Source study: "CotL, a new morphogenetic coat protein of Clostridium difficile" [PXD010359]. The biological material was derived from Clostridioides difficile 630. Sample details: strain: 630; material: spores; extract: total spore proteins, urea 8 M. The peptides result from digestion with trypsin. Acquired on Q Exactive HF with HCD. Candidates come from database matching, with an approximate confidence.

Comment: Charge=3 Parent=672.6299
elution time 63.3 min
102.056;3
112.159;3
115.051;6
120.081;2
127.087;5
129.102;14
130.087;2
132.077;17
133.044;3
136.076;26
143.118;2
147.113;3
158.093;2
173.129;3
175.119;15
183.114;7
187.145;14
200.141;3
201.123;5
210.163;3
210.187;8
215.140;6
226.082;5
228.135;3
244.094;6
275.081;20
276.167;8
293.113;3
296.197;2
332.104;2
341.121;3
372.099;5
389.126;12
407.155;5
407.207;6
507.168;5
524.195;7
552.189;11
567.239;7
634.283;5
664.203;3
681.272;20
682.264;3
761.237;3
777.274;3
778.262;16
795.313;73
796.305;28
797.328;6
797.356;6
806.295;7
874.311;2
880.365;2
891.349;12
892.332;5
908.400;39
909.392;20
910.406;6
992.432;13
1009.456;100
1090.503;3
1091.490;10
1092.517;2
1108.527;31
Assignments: 102.06 is immonium E, 115.05 is internal GG, 133.04 is immonium C(cam), 136.08 is immonium Y, 158.09 is y1-NH3, 173.13 is internal VT-CO, 175.12 is y1, 183.11 is internal VT-H2O, 187.15 is internal TL-CO, 200.14 is internal NI-CO, 201.12 is internal VT, 215.14 is internal TL, 226.08 is internal EN-H2O, 228.14 is internal NI, 244.09 is internal EN, 275.08 is b2, 276.17 is y2, 293.11 is internal YE, 332.10 is b3, 372.10 is b4-NH3, 389.13 is b4, 407.16 is internal YEN, 407.21 is y3, 507.17 is internal NC[+57.0215]MT, 524.20 is a5, 552.19 is b5, 567.24 is y4, 664.20 is b6-NH3, 992.43 is y8-NH3, 1009.46 is y8, 1091.49 is y9-NH3, 1108.53 is y9
Best match: NC[+57.0215]GGYENIVTLNNC[+57.0215]MTR [confident, 99%]
Monoisotopic mass: 2014.8659 Da
Bond coverage: 10 of 16
Protein match: PTS system, glucose-like IIBC component (CD630_30890, Q184S5)
Protein's organism: Clostridioides difficile
Stretches of unproven order: N1-C2, E6-I8, T10-N13